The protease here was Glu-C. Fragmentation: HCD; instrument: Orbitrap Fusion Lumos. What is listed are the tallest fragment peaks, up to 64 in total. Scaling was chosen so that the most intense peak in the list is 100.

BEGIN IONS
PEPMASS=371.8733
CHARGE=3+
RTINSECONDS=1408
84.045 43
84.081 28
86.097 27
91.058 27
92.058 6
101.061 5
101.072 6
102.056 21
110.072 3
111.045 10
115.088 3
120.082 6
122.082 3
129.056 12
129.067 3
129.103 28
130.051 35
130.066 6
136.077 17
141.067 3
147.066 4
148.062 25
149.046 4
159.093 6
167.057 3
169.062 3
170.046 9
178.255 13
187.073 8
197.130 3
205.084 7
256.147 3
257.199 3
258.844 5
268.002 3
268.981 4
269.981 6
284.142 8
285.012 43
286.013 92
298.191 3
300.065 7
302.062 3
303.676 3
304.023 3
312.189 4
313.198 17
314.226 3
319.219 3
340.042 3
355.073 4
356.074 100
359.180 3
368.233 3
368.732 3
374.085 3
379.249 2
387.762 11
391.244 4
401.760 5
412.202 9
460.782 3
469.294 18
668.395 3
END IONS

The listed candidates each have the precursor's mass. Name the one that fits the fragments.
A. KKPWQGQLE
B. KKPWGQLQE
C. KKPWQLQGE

Choice C, KKPWQLQGE. Matched b and y ions stand at 4 for A, 3 for B and 6 for C.

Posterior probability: 99%
Peak annotations: immonium E-H2O = 84.045 | y(1)-H2O = 130.051 | b(2)²⁺ = 129.103 | immonium K-NH3 = 84.081 | immonium L/I = 86.097 | y(1) = 148.062 | immonium E = 102.056 | y(2)-H2O = 187.073 | y(2) = 205.084 | immonium Q = 101.072 | immonium W = 159.093 | b(6)²⁺ = 391.244 | b(5) = 668.395 | b(2) = 257.199